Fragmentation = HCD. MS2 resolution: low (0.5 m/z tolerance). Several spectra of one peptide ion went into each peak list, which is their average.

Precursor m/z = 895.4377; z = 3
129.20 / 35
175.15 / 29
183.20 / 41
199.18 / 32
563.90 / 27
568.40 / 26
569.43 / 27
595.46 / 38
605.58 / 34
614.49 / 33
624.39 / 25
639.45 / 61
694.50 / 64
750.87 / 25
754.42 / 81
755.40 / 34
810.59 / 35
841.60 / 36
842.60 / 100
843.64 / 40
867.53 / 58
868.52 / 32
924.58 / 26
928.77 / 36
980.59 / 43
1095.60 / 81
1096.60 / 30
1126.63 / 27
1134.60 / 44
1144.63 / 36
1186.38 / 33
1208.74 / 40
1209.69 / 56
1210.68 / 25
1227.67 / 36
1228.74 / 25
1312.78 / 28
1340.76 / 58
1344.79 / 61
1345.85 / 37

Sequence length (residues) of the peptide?
Residues: 24.

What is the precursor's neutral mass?
(m/z − 1.00728) × 3 = 2683.291 Da.

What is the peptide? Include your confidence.
RPNGAVVFSSETC(+57.02)ALDLIDATYER
Confidence in the match: 99%

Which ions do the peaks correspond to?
[(129.20, "a_1"), (175.15, "y_1"), (563.90, "b_11-H2O++"), (568.40, "y_4"), (595.46, "b_6"), (614.49, "b_12-H2O++"), (639.45, "y_5"), (694.50, "b_7"), (754.42, "y_6"), (755.40, "y_6 13C"), (841.60, "b_8"), (867.53, "y_7"), (868.52, "y_7 13C"), (980.59, "y_8"), (1095.60, "y_9"), (1096.60, "y_9 13C"), (1126.63, "b_11-H2O"), (1144.63, "b_11"), (1208.74, "y_10")]

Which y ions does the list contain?
y1, y4, y5, y6, y7, y8, y9 and y10.

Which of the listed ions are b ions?
b6, b7, b8 and b11.

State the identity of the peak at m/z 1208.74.
It is y_10 at m/z 1208.74: the last 10 residues (LDLIDATYER), charge 1+.